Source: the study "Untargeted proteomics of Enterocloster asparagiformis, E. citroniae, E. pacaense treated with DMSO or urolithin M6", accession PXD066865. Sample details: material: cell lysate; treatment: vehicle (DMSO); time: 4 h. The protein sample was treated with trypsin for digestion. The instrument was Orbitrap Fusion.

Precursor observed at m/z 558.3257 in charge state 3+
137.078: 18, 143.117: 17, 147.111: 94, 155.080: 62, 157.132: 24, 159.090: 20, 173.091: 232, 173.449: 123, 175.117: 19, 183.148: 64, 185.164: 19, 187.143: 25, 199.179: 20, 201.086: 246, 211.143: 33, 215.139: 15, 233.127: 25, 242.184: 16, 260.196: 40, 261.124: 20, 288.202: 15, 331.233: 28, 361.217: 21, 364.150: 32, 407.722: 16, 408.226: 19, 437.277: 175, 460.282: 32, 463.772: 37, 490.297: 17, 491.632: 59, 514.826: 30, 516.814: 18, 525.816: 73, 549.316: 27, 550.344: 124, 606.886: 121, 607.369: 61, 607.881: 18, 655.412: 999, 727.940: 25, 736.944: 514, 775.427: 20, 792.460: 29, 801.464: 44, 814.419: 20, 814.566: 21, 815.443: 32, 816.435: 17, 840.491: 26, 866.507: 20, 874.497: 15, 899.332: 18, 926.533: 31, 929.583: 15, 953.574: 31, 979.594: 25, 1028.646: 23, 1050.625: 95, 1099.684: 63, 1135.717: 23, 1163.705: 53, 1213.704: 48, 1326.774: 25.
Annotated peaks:
655.412: y_12++
736.944: y_13++
201.086: b_2
173.091: a_2
437.277: y_12+++
550.344: y_10++
606.886: y_11++
147.111: y_1
183.148: internal PI-CO
1099.684: y_10
491.632: y_13+++
801.464: y_14++
260.196: y_2
211.143: internal PI
364.150: b_3
514.826: y_9++
792.460: y_14-H2O++
331.233: y_3
187.143: internal LT-CO
233.127: internal YP-CO
727.940: y_13-H2O++
1028.646: y_9
261.124: internal YP
242.184: y_2-H2O
929.583: y_8
215.139: internal LT
Rank 1: AEYPIAVDRLTIAIK
Conf.: secure
Runners-up: nothing close
Mods: none | Precursor error: -0.4 ppm | Share of listed intensity explained: 72% | Bond coverage: 10 of 14 | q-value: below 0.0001 | Protein: Respiratory-chain NADH dehydrogenase 51 Kd subunit (CLOSTASPAR_04869, C0D6H2) | Precursor neutral mass: 1671.955 Da | Order not shown by the fragments: D8-I12